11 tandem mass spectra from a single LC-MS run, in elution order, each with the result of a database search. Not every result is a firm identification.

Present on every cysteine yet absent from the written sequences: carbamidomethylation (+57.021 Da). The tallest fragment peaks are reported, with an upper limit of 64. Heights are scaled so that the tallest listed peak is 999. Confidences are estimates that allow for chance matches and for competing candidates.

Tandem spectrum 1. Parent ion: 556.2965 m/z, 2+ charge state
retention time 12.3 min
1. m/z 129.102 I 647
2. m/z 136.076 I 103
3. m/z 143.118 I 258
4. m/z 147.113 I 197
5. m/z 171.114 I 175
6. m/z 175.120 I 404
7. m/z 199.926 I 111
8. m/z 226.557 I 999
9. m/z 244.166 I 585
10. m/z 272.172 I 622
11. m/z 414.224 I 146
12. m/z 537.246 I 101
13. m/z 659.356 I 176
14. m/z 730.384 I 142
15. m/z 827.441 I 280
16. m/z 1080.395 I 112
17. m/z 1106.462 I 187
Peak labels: y1 147.113; y7 659.356; y8 730.384; y9 827.441; y9 2+ 414.224; b2 171.114; y1-H2O 129.102; a2 143.118
Suggested sequence: AVNPAGAAQGQK
Confidence: 90%
Could also be: -
Chemical formula: C46H78N16O16; Monoisotopic mass: 1110.5782 Da; Bonds covered: 5 of 11; Order taken from the database: A1-V2, G6-Q11

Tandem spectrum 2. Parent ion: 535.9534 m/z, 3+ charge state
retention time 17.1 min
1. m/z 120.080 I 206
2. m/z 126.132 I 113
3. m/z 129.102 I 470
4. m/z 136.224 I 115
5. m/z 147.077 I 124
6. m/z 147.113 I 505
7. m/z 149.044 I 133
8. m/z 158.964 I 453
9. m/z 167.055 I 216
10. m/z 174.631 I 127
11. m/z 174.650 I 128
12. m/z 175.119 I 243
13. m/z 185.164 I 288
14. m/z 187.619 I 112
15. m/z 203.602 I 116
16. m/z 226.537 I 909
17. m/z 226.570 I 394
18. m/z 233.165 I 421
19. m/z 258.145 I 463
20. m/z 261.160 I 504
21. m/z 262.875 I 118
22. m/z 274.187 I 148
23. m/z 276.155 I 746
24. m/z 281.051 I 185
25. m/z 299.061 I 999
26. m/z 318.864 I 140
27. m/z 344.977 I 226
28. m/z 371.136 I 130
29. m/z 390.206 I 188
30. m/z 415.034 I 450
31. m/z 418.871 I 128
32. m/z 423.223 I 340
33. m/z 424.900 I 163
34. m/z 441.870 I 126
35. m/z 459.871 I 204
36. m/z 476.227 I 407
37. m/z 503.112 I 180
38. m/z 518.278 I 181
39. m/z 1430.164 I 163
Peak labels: none made
Suggested sequence: unidentified

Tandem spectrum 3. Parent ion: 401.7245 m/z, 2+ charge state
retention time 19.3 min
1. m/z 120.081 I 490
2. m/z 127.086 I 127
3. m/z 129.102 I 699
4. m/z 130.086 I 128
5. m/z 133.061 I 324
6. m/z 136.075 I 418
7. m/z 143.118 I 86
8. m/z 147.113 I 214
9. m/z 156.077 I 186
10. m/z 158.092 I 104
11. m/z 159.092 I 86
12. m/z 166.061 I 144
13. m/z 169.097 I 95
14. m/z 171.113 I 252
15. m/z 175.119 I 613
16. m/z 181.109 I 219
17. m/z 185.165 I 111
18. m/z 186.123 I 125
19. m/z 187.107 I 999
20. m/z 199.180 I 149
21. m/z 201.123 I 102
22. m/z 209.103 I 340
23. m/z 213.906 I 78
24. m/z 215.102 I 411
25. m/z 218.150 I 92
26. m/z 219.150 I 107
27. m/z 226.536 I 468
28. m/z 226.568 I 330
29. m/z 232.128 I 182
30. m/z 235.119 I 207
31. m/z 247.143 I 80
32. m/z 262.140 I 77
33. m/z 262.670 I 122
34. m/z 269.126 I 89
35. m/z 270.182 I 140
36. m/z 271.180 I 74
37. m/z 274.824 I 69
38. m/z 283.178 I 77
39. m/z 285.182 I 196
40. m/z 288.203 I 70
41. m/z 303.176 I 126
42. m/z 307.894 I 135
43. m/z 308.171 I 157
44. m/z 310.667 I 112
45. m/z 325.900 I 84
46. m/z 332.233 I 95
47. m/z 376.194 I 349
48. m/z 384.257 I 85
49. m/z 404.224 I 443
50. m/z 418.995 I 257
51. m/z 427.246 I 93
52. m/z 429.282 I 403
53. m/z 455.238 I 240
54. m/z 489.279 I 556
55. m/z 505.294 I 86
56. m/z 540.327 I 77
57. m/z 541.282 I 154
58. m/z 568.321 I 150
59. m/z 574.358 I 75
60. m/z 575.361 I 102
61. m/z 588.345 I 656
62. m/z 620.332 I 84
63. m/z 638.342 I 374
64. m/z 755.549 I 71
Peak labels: y1 175.119; y3 376.194; y4 489.279; y5 588.345; b2 215.102; y1-NH3 158.092; a2 187.107
Suggested sequence: DVVISNR
Confidence: 45%
Could also be: -
Likely interfering peptide: HAVFLPHTAGR, charge 3, m/z 402.56; its peaks: b2 209.103; y3 303.176; b3 308.171; y4 404.224; b4 455.238; y5 541.282; b5 568.321

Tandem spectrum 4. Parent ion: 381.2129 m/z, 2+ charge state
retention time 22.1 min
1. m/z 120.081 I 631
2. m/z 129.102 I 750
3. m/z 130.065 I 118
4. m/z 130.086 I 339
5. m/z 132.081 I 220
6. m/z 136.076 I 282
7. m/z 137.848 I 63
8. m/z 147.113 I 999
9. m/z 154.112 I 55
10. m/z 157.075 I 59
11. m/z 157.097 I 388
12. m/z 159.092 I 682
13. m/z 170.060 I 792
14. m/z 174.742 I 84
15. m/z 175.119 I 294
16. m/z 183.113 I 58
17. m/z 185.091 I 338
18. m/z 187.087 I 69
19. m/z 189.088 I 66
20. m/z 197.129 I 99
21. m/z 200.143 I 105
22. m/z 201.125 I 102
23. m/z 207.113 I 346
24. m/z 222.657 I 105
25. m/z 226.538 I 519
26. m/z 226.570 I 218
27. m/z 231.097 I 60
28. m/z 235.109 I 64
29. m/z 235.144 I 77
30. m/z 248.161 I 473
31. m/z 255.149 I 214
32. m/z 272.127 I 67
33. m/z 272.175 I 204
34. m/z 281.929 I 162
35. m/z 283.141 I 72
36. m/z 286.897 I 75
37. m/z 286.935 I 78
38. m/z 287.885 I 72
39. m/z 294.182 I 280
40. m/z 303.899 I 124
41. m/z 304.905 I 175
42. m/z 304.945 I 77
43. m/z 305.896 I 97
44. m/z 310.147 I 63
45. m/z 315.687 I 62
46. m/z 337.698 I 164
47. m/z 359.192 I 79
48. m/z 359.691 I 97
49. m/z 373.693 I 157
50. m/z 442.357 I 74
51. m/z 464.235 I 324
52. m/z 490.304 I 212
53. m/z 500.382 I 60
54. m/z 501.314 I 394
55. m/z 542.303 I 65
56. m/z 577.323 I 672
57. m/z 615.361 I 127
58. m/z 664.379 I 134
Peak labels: y1 147.113; y2 294.182; y4 490.304; y6 2+ 337.698; b2 185.091; b3 272.127; y1-H2O 129.102; y1-NH3 130.086; a2 157.097; imm F 120.081
Suggested sequence: SPSPVFK
Confidence: 65%
Could also be: -

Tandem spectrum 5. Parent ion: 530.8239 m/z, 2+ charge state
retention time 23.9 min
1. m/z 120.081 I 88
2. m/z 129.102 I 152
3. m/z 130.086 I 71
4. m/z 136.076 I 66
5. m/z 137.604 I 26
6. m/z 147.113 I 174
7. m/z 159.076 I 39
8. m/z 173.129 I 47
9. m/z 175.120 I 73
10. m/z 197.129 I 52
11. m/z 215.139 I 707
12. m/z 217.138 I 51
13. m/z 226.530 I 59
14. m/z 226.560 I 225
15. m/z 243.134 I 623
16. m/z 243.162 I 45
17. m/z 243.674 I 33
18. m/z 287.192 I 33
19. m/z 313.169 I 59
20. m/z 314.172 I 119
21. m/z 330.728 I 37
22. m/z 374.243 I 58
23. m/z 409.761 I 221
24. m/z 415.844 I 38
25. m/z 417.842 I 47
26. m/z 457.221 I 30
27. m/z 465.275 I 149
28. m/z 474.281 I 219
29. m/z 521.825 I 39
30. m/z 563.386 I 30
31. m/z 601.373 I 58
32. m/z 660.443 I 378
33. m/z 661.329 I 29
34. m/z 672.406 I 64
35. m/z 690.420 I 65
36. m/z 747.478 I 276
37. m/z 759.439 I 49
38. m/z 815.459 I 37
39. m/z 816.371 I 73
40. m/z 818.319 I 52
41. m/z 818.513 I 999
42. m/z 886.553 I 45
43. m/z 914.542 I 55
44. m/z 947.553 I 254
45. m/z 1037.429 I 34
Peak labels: none made
Suggested sequence: unknown

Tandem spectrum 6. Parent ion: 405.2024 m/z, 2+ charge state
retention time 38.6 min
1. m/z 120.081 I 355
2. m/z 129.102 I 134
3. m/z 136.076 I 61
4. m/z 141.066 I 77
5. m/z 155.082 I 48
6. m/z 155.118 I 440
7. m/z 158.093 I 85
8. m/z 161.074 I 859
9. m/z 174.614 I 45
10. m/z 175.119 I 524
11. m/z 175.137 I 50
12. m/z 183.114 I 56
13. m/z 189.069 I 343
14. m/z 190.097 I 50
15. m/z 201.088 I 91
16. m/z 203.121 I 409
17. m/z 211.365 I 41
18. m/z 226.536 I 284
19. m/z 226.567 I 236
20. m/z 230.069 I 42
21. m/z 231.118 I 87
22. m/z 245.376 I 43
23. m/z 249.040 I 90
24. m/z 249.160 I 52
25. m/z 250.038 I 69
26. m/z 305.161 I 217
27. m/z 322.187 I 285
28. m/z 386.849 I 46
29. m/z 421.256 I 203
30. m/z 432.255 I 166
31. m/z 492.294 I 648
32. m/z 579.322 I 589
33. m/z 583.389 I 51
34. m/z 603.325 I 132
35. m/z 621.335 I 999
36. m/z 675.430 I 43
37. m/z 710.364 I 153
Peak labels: y1 175.119; y2 322.187; y3 421.256; y4 492.294; y5 621.335; b2 189.069; y1-NH3 158.093; y2-NH3 305.161; y5-H2O 603.325; a2 161.074; internal EA 201.088; imm F 120.081
Suggested sequence: GMEAVFR
Confidence: 90%
Could also be: -
Chemical formula: C35H56N10O10S; Monoisotopic mass: 808.3902 Da; Bonds covered: 5 of 6; Order taken from the database: G1-M2

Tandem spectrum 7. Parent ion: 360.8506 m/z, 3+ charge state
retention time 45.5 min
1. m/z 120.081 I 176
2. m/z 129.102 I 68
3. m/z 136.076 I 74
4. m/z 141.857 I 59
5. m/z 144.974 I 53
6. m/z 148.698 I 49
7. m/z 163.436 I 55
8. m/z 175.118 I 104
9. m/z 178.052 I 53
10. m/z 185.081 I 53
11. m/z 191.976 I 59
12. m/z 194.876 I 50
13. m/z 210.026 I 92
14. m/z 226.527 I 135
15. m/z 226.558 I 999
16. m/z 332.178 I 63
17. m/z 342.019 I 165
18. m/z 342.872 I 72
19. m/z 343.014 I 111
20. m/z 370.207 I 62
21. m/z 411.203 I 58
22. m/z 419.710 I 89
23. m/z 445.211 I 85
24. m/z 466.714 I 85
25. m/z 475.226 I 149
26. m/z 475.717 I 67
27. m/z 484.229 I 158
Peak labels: none made
Suggested sequence: no peptide assigned

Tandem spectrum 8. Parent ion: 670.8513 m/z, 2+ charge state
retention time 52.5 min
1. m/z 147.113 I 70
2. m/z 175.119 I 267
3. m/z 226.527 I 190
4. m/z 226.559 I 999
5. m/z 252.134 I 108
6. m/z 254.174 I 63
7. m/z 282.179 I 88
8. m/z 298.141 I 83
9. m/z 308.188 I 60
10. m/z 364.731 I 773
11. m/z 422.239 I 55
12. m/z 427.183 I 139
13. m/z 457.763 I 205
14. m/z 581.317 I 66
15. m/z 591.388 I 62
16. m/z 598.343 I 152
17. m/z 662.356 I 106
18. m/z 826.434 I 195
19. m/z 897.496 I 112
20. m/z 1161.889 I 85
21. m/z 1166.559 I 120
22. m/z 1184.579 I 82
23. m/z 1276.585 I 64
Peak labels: none made
Suggested sequence: not identified

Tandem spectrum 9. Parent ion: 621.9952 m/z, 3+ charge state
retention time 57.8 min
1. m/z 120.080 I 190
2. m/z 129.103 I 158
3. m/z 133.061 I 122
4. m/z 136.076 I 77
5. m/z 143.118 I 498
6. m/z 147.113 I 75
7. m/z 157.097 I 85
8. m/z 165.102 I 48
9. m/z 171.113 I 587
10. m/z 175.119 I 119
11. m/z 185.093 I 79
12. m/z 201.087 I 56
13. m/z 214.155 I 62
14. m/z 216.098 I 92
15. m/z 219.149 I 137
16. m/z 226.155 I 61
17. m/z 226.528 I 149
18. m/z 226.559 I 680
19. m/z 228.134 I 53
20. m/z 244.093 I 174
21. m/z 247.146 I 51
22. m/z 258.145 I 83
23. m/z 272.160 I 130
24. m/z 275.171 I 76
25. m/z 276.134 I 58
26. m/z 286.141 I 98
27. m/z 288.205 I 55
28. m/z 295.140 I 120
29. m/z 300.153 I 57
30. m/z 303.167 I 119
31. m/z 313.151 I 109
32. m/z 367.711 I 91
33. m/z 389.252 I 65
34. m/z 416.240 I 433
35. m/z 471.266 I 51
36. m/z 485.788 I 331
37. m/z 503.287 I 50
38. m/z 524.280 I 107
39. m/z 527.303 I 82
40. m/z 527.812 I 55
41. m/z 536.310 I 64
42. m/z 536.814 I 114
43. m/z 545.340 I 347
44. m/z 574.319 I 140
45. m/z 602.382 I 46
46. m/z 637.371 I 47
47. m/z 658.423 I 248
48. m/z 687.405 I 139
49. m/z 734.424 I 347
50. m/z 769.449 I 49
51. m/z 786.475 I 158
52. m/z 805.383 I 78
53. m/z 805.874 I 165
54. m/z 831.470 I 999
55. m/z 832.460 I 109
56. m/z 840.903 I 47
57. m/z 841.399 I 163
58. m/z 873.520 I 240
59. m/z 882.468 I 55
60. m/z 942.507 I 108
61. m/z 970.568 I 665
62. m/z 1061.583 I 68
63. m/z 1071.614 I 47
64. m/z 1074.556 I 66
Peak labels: none made
Suggested sequence: no reliable match
Seems to contain ions of: GLTPSQIGVTLR, charge 2, m/z 621.36; its peaks: b2 171.113; y1 175.119; b3 272.160; y2 288.205; y3 389.252; y5 545.340; y6 658.423; y8 873.520; y9 970.568; y10 1071.614

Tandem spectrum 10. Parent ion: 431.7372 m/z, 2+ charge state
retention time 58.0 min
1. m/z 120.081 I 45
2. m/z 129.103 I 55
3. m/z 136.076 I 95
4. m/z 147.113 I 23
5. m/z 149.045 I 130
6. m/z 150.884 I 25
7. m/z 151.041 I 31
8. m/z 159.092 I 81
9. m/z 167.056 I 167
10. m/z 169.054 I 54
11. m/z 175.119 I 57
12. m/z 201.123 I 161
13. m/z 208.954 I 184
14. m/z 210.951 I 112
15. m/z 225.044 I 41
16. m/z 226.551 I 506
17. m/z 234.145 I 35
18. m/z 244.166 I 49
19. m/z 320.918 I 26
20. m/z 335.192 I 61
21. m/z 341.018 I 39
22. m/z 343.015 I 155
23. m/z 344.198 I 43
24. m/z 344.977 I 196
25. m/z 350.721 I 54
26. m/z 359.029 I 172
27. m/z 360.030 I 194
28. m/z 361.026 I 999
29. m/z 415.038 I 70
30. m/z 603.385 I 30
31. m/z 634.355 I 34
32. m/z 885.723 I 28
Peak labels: y1 147.113; y2 234.145; y3 335.192; y5 634.355; y1-H2O 129.103; a2 201.123; imm W 159.092
Suggested sequence: DLWLTSK
Confidence: 50%
Could also be: DIWLTSK 15%
The sequence fits with Ile and with Leu.

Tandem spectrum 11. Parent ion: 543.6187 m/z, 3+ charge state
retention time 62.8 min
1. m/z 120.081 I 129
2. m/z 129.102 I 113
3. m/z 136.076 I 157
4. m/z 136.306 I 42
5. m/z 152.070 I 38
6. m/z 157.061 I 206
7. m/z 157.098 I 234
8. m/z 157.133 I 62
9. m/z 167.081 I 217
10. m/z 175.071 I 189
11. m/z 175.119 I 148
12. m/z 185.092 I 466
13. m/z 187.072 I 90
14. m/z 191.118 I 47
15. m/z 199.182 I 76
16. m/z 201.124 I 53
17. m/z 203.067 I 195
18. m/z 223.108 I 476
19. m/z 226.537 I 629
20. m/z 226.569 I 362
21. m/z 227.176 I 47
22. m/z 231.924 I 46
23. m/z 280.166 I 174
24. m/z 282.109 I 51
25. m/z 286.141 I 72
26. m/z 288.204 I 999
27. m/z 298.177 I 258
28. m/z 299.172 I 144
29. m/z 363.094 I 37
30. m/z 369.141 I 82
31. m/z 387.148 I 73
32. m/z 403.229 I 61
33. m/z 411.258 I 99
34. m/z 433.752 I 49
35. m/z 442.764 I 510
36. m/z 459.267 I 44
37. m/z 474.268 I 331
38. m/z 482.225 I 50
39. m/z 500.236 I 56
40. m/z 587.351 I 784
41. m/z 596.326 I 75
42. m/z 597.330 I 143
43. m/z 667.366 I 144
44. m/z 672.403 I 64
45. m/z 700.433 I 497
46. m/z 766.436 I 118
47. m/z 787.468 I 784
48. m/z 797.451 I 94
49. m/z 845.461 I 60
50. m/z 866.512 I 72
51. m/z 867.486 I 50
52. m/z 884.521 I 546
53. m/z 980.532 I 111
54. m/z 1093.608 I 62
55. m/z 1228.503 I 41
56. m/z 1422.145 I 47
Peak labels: y1 175.119; y2 288.204; y4 459.267; y5 596.326; y6 667.366; y7 766.436; y9 980.532; y10 1093.608; a2 223.108; internal GEV 286.141; imm Y 136.076
Suggested sequence: SYGEVLDVVAHGNLR
Confidence: 95%
Could also be: -
Chemical formula: C71H113N21O23; Monoisotopic mass: 1627.8318 Da; Bonds covered: 8 of 14; Order taken from the database: S1-V5, D7-V8, G12-N13
Likely interfering peptide: SDPSILADLR, charge 2, m/z 543.79; its peaks: b2 203.067; y3 403.229; y4 474.268; b5 500.236; y5 587.351; y6 700.433; y7 787.468; y8 884.521

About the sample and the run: The sample was taken from Fomitopsis pinicola. The protease here was trypsin. MS used: Orbitrap Exploris 480.